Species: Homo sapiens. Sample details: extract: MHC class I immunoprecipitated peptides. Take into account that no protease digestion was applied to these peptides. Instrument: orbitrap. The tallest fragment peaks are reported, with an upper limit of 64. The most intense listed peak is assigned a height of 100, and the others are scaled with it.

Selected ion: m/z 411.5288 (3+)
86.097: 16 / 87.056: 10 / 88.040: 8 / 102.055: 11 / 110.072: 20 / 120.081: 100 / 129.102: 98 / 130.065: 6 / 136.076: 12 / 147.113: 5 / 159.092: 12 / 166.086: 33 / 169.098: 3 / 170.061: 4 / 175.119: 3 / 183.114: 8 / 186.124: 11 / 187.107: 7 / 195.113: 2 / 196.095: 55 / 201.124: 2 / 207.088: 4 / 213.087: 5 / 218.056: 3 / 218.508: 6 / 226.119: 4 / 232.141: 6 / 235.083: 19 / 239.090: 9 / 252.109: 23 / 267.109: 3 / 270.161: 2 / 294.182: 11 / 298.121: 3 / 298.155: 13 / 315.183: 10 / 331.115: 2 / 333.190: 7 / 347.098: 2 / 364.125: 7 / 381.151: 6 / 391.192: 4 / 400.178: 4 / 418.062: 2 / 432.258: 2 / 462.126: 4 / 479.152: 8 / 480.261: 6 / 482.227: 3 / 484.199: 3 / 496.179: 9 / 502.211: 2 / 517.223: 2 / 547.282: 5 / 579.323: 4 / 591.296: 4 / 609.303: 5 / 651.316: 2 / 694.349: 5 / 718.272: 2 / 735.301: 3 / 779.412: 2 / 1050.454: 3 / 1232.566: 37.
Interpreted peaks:
ion	m/z
a1+	87.06
imm(D)	88.04
imm(E)	102.06
imm(H)	110.07
imm(F)	120.08
imm(W)	159.09
y1+	166.09
b2-NH3+	235.08
b2+	252.11
internal-HE	267.11
y2+	294.18
internal-WK	315.18
b3-NH3+	364.13
b3+	381.15
b4-NH3+	479.15
y3+	480.26
b4+	496.18
internal-EDKE	502.21
y4-H2O+	591.30
y4+	609.30
b6-H2O+	735.30
parent+	1232.57
Ranked matches: {"NHEDKEWKF": "99%"}
Modifications: none
Molecular formula: C56H77N15O17
Calculated mass: 1231.5622 Da
Error: +1.9 ppm
Matched intensity: 50%
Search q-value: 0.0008
Measured neutral mass: 1231.565 Da
Residues the ladder does not order: N1-H2